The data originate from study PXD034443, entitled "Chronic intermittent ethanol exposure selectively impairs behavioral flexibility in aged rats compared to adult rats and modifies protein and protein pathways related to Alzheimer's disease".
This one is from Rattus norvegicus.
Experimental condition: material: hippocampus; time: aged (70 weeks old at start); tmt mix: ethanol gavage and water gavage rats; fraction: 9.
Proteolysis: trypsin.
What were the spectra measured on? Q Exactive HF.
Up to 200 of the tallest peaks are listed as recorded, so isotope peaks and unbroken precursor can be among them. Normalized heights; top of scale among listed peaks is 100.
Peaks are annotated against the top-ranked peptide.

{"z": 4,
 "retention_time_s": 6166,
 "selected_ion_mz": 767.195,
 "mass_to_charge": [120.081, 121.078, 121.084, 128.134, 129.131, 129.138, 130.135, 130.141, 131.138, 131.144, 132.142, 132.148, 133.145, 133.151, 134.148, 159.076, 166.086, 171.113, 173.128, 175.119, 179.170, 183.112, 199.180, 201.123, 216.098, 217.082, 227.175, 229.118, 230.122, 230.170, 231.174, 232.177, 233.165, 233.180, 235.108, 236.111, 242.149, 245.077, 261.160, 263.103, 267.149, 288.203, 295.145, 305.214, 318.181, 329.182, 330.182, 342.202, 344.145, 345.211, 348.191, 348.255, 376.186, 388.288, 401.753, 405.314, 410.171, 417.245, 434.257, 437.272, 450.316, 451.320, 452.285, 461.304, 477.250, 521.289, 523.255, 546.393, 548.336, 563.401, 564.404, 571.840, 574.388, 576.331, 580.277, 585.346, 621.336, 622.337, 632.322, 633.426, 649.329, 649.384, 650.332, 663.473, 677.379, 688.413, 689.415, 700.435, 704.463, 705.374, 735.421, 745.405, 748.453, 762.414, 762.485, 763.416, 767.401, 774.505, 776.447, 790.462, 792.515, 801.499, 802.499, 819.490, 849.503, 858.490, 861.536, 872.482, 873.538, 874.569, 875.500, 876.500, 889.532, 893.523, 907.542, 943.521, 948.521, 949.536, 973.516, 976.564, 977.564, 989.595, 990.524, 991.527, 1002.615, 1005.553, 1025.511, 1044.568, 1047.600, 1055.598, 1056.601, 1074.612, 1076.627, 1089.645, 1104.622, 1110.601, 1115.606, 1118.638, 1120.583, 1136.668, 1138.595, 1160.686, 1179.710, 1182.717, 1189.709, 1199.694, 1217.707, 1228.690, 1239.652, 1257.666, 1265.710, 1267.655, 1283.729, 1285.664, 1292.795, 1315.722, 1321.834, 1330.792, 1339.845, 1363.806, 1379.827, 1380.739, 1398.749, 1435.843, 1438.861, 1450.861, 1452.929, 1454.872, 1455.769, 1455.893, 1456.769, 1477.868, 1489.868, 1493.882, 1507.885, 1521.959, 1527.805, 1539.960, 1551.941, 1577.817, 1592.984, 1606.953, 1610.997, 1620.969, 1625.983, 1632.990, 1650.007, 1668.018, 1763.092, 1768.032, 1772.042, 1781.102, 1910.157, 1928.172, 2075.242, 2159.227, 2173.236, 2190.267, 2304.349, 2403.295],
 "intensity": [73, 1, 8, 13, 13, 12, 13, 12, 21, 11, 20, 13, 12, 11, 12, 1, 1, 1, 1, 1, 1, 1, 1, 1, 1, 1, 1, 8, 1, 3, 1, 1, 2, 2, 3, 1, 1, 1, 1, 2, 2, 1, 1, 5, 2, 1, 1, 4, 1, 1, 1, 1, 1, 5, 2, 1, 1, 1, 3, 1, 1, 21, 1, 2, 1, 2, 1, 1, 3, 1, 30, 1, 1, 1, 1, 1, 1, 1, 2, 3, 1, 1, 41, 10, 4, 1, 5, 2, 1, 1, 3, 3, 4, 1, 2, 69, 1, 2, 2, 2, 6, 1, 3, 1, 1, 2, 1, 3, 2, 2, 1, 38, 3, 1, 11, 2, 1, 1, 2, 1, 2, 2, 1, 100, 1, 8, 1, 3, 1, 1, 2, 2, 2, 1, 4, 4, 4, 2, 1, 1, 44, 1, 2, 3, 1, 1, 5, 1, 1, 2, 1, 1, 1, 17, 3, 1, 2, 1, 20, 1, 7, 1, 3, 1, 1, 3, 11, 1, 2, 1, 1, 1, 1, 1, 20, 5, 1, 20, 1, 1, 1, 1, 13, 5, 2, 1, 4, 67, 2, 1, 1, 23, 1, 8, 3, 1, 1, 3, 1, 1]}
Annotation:
451.320  y1+
564.404  y2+
663.473  y3+
792.515  y4+
907.542  y5+
1339.845  y6+
1452.929  y7+
1539.960  y8+
1610.997  y9+
1668.018  y10+
1781.102  y11+
1928.172  y12+
2075.242  y13+
2190.267  y14+
434.257  b1+
521.289  b2+
650.332  b3+
763.416  b4+
876.500  b5+
991.527  b6+
1138.595  b7+
1285.664  b8+
1398.749  b9+
1455.769  b10+
2159.227  b14+
2403.295  b16+
546.393  y2-H2O+
774.505  y4-H2O+
889.532  y5-H2O+
1321.834  y6-H2O+
1521.959  y8-H2O+
1592.984  y9-H2O+
1650.007  y10-H2O+
1763.092  y11-H2O+
1910.157  y12-H2O+
2173.236  y14-NH3+
632.322  b3-H2O+
745.405  b4-H2O+
858.490  b5-H2O+
973.516  b6-H2O+
1120.583  b7-H2O+
1267.655  b8-H2O+
1380.739  b9-H2O+
622.337  a3+
735.421  a4+
1110.601  a7+
1257.666  a8+
159.076  internal-AS
171.113  internal-LG
173.128  internal-SL-CO
183.112  internal-SL-H2O
199.180  internal-II-CO
201.123  internal-SL
216.098  internal-GAS
217.082  internal-SE
227.175  internal-II
229.118  internal-ID
233.165  internal-FL-CO
235.108  internal-DF-CO
242.149  internal-LGA
245.077  internal-DE
261.160  internal-FL
263.103  internal-DF
267.149  internal-FF-CO
295.145  internal-FF
318.181  internal-FLG
329.182  internal-LGAS
342.202  internal-IID
344.145  internal-DEV
376.186  internal-IDF
410.171  internal-DFF
523.255  internal-IDFF
548.336  internal-K[+304.2071]D
633.426  internal-SLK[+304.2071]
677.379  internal-K[+304.2071]DE
704.463  internal-ASLK[+304.2071]
748.453  internal-SLK[+304.2071]D
776.447  internal-K[+304.2071]DEV
790.462  internal-LK[+304.2071]DE
120.081  imm(F)
305.214  whole tag
128.134  reporter ion
129.131  reporter ion
129.138  reporter ion
130.135  reporter ion
130.141  reporter ion
131.138  reporter ion
131.144  reporter ion
132.142  reporter ion
132.148  reporter ion
133.145  reporter ion
133.151  reporter ion
134.148  reporter ion
121.084  imm(F) iso1
230.122  internal-ID iso1
236.111  internal-DF-CO iso1
1456.769  b10+ iso1
Peptide candidates:
* [+304.2071]-ESEIIDFFLGASLK[+304.2071]DEVLK[+304.2071] [99%]
PTMs: a TMTpro tag on the N-terminus, a TMTpro tag on K14 and a TMTpro tag on K19; Theoretical neutral mass: 3064.7518 Da; Explained intensity: 85%; Bond coverage: 18 of 18; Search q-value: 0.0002; Neutral mass: 3064.751 Da